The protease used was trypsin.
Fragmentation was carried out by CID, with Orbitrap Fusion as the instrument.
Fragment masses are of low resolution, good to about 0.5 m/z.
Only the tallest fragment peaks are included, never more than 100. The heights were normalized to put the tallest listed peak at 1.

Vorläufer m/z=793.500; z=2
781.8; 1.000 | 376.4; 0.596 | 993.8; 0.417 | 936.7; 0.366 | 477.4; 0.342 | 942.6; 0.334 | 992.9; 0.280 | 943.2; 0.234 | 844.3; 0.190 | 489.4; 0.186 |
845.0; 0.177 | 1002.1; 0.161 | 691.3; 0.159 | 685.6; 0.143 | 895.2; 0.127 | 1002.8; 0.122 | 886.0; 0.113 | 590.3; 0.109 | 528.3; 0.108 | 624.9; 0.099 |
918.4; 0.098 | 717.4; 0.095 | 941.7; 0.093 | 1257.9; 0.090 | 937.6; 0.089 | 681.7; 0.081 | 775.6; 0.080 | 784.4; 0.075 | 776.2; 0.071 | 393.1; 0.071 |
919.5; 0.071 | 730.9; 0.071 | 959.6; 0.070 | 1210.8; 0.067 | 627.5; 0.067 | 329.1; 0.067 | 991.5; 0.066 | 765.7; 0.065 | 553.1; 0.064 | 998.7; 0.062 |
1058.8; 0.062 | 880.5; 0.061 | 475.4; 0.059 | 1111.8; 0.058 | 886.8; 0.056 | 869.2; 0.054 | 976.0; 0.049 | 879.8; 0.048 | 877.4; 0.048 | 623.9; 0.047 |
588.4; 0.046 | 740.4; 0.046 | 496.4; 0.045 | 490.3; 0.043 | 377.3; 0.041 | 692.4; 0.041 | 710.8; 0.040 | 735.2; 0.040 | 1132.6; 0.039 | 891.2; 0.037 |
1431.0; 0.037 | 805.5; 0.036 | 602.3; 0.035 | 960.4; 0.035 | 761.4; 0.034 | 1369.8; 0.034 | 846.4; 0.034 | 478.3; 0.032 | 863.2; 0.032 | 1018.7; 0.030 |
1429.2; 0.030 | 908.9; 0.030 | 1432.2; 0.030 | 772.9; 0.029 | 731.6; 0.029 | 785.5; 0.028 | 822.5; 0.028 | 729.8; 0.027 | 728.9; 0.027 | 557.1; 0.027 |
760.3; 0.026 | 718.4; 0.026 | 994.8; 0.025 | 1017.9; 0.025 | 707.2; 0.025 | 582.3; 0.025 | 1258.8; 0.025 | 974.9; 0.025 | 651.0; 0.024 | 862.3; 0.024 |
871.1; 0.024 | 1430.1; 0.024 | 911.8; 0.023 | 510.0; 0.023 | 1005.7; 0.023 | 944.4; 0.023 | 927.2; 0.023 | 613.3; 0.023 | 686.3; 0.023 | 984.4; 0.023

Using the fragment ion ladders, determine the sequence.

The 2+ precursor at m/z 793.500 corresponds to a neutral mass of 1584.985 Da.

y ions in order from the C-terminus, measured from water plus a proton (19.018):
y1 376.4: +357.4 = K(+229.16)
y2 475.4: +99.0 = V
y3 588.4: +113.0 = L/I
y4 717.4: +129.0 = E
y6 959.6: +242.2 = a mass that would fit E + L/I, or N + Q
y7 1058.8: +99.2 = V
y9 1257.9: +199.1 = a mass that would fit A + Q
Gap from the last y ion to MH+: 328.1 = V with the terminal +229.16

Stepping through the b ions from the N-terminus, beginning from a proton (1.007):
b1 329.1: +328.1 = V with the terminal +229.16
b3 528.3: +199.2 = a mass that would fit A + Q
b4 627.5: +99.2 = V
b5 740.4: +112.9 = L/I
b7 998.7: +258.3 = perhaps E + E
b8 1111.8: +113.1 = L/I
b9 1210.8: +99.0 = V
From the final b ion to the full peptide (MH+, water subtracted): 357.2 = K(+229.16)

Between the cleavages of b 740.4 and y 717.4, by the precursor mass: 129.2 = E

Reading, N- to C-terminus: (+229.16)-V[199.2]VLEELVK(+229.16) (unresolved stretches are given as masses). Leu and Ile weigh the same, so both are written L.

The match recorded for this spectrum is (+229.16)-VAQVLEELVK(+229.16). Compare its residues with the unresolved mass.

AQ accounts for the 199.2 gap (calc. 199.096).
Whole peptide: calculated 1584.986 Da, measured 1584.985.

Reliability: 0.99
Matched peaks: y1 at 376.4; y2 at 475.4; y3 at 588.4; y4 at 717.4; y6 at 959.6; y7 at 1058.8; y9 at 1257.9; b1 at 329.1; b3 at 528.3; b4 at 627.5; b5 at 740.4; b7 at 998.7; b8 at 1111.8; b9 at 1210.8; y6-H2O at 941.7; y6-NH3 at 942.6; y1 M+1 at 377.3; y4 M+1 at 718.4; y9 M+1 at 1258.8